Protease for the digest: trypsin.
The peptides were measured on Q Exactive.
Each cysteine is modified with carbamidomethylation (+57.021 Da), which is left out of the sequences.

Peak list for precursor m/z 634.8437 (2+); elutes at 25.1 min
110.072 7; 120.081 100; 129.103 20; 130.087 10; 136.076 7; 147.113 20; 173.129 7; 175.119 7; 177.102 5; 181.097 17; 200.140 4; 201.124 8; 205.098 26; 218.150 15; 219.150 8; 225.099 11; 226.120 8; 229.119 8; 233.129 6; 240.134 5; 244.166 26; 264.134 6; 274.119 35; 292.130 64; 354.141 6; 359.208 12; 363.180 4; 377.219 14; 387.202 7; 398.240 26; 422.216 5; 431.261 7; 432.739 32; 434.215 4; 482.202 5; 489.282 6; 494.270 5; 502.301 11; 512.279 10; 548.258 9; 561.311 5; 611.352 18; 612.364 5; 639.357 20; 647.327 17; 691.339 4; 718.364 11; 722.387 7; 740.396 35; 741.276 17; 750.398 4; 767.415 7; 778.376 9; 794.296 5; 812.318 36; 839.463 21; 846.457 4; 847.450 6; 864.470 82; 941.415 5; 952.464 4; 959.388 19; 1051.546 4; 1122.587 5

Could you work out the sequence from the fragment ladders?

For precursor m/z 634.8437 and charge 2+: neutral mass 1267.673 Da.

Starting from water plus a proton (19.018), the y series reads from the C-terminus:
y1 147.113: +128.095 = K
y2 218.150: +71.037 = A
y4 431.261: +213.111 = a gap that fits G + R, or N + V (order open)
y5 502.301: +71.040 = A
y6 639.357: +137.056 = H
y7 767.415: +128.058 = Q
y8 864.470: +97.055 = P
From the end of the y ladder to the whole peptide (MH+): 404.21 = a gap, left open

Reading the b ions from the N-terminus, with a proton (1.007) as the start:
b2 205.098: +204.091 = a gap that fits F + G (order open)
b3 292.130: +87.032 = S
b 952.464: +660.334 = a gap, left open
From the final b ion to the full peptide (MH+, water subtracted): 298.21 = a gap, left open

b 292.130 plus y 864.470 differs from the neutral mass plus two protons by 113.09 = L/I
b 952.464 plus y 431.261 differs from the neutral mass plus two protons by 114.04 = N
b 952.464 plus y 218.150 differs from the neutral mass plus two protons by 99.07 = V

Sequence with mass gaps: {204.091}SLPQHANVAK. L is written for L/I.

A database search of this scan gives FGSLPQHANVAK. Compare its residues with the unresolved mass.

- FG: calculated 204.090, observed 204.091
Its calculated mass is 1267.667 Da, and the precursor gives 1267.673.

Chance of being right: 99%
Assigned peaks:
immonium H	110.072
immonium F	120.081
y1-H2O	129.103
y1-NH3	130.087
y1	147.113
a2	177.102
y2-H2O	200.140
y2-NH3	201.124
b2	205.098
y2	218.150
PQ internal	226.120
a3	264.134
b3-H2O	274.119
b3	292.130
PQH internal	363.180
b4-H2O	387.202
HANV internal	422.216
y4	431.261
y8++	432.739
PQHA internal	434.215
y9++	489.282
y5	502.301
PQHAN internal	548.258
y11++	561.311
y6	639.357
PQHANV internal	647.327
y7-NH3	750.398
y7	767.415
y8-NH3	847.450
y8	864.470
b9	952.464